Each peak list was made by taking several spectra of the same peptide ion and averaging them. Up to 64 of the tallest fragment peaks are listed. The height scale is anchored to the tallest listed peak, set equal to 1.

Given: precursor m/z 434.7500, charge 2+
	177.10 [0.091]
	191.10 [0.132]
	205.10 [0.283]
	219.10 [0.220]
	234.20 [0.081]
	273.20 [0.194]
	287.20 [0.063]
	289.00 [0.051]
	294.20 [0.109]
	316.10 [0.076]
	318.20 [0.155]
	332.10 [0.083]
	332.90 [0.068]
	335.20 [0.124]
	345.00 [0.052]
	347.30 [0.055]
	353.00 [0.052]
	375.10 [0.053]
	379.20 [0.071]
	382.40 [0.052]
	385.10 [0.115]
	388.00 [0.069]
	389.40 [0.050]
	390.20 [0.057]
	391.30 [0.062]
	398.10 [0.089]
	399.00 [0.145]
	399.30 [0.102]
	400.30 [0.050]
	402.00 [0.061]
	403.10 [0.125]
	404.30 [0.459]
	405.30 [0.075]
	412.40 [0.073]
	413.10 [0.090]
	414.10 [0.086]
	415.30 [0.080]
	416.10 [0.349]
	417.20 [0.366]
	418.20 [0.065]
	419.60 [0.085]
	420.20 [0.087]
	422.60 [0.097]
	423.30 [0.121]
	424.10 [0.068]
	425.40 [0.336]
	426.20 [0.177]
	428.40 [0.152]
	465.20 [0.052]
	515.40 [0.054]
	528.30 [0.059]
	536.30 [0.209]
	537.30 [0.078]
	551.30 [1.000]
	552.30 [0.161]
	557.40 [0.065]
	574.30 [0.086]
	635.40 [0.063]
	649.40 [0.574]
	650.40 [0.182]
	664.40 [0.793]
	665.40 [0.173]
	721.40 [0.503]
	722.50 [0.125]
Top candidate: FGLFGLSK (confident)
Monoisotopic mass: 867.4854 Da
Intensity explained: 44%
Cleavages seen: 6 of 7
Protein's organism: Schizosaccharomyces pombe
Stretches of unproven order: S7-K8
Fragment ions:
551.30  y5
664.40  y6
721.40  y7
404.30  y4
425.40  precursor-H2O++
205.10  b2
665.40  y6 M+1
552.30  y5 M+1
318.20  b3
722.50  y7 M+1
177.10  a2
234.20  y2
405.30  y4 M+1
635.40  b6
347.30  y3
465.20  b4

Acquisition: The biological source of the sample is Schizosaccharomyces pombe. Fragmentation was done with CID. MS2 resolution: low (0.5 m/z tolerance).